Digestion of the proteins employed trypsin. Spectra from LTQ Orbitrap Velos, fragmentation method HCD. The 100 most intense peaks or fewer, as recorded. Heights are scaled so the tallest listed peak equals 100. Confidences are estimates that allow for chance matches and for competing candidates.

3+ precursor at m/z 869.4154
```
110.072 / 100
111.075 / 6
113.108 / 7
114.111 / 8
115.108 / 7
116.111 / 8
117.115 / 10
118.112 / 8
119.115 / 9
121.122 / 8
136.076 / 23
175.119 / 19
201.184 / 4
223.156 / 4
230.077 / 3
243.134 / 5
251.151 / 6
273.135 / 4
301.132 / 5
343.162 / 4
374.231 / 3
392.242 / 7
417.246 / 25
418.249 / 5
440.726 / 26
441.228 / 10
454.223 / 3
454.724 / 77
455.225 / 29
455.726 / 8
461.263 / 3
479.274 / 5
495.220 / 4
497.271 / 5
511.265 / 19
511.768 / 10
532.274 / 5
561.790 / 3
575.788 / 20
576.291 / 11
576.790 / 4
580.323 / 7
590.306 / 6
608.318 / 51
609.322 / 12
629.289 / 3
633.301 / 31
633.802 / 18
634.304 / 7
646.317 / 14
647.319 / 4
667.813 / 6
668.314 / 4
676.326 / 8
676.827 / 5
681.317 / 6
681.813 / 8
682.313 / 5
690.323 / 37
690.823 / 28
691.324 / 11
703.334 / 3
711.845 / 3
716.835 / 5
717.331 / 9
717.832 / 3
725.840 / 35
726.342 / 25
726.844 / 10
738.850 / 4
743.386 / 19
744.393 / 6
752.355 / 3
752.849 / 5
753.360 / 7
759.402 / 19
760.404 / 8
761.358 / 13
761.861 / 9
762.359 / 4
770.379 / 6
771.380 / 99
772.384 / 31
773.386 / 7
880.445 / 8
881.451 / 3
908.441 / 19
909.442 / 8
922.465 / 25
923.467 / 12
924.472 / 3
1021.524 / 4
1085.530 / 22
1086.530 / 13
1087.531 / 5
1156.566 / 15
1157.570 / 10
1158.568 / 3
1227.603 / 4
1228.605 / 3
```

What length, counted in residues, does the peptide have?
Peptide length = 19 residues.

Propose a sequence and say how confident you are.
1. [iTRAQ8plex]-SSEYHLEDNAAYYLNDLER: 0.99

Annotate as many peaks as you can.
175.12 y1 +R, 417.25 y3 +LE, 532.27 y4 +D, 646.32 y5 +N, 759.40 y6 +L, 922.47 y7 +Y, 1085.53 y8 +Y, 1156.57 y9 +A, 1227.60 y10 +A, 392.24 b1 +[iTRAQ8plex]-S, 479.27 b2 +S, 608.32 b3 +E, 771.38 b4 +Y, 908.44 b5 +H, 454.72 b5 2+, 1021.52 b6 +L, 511.27 b6 2+, 575.79 b7 2+ +E, 633.30 b8 2+ +D, 690.32 b9 2+ +N, 725.84 b10 2+ +A, 761.36 b11 2+ +A, 629.29 y5-NH3, 461.26 b2-H2O, 590.31 b3-H2O, 753.36 b4-H2O, 681.32 b9-H2O 2+, 681.81 b9-NH3 2+, 716.84 b10-H2O 2+, 717.33 b10-NH3 2+, 752.36 b11-H2O 2+, 752.85 b11-NH3 2+, 580.32 a3, 743.39 a4, 880.45 a5, 223.16 internal HL-CO, 230.08 internal DN, 243.13 internal LE, 251.15 internal HL, 273.14 internal YH-CO, 301.13 internal YH, 343.16 internal LND, 495.22 internal HLED, 110.07 Imm-H, 136.08 Imm-Y, 113.11 reporter, 114.11 reporter, 115.11 reporter, 116.11 reporter, 117.12 reporter, 118.11 reporter, 119.12 reporter, 121.12 reporter, 111.08 Imm-H isotope, 418.25 y3 isotope, 455.23 b5 2+ isotope, 455.73 b5 2+ 2nd isotope, 511.77 b6 2+ isotope, 576.29 b7 2+ isotope, 576.79 b7 2+ 2nd isotope, 609.32 b3 isotope, 633.80 b8 2+ isotope, 634.30 b8 2+ 2nd isotope, 647.32 y5 isotope, 682.31 b9-NH3 2+ isotope, 690.82 b9 2+ isotope, 691.32 b9 2+ 2nd isotope, 717.83 b10-NH3 2+ isotope, 726.34 b10 2+ isotope, 726.84 b10 2+ 2nd isotope, 744.39 a4 isotope, 760.40 y6 isotope, 761.86 b11 2+ isotope, 762.36 b11 2+ 2nd isotope, 772.38 b4 isotope, 773.39 b4 2nd isotope, 881.45 a5 isotope, 909.44 b5 isotope, 923.47 y7 isotope, 924.47 y7 2nd isotope, 1086.53 y8 isotope, 1087.53 y8 2nd isotope, 1157.57 y9 isotope, 1158.57 y9 2nd isotope, 1228.61 y10 isotope

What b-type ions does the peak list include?
b1, b2, b3, b4, b5, b6, b7, b8, b9, b10 and b11.